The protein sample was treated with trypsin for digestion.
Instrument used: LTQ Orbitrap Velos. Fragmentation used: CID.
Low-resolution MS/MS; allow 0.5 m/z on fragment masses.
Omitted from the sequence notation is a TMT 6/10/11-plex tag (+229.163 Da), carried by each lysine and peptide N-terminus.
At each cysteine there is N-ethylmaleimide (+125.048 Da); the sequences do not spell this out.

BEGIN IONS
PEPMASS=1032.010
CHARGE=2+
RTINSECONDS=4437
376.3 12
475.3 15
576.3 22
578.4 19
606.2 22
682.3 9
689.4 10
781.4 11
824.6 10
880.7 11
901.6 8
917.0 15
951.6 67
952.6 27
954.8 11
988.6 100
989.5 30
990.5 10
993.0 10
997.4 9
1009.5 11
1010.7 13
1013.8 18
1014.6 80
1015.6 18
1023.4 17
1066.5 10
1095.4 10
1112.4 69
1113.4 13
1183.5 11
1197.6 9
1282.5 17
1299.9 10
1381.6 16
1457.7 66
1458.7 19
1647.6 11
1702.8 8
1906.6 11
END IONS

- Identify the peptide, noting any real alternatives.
    MNMPYMDAVVHEIQR (prob. 99%)

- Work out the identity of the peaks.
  {"b7": 1112.4, "y8": 951.6, "y12": 1457.7, "y8 13C": 952.6, "b3": 606.2, "a3": 578.4, "y12 13C": 1458.7, "b9": 1282.5, "b10": 1381.6, "b2": 475.3, "b7 13C": 1113.4, "y6": 781.4, "b12": 1647.6, "b8": 1183.5, "b12++": 824.6, "b7-NH3": 1095.4, "y9": 1066.5, "y10": 1197.6, "b6": 997.4, "y5": 682.3, "y14": 1702.8}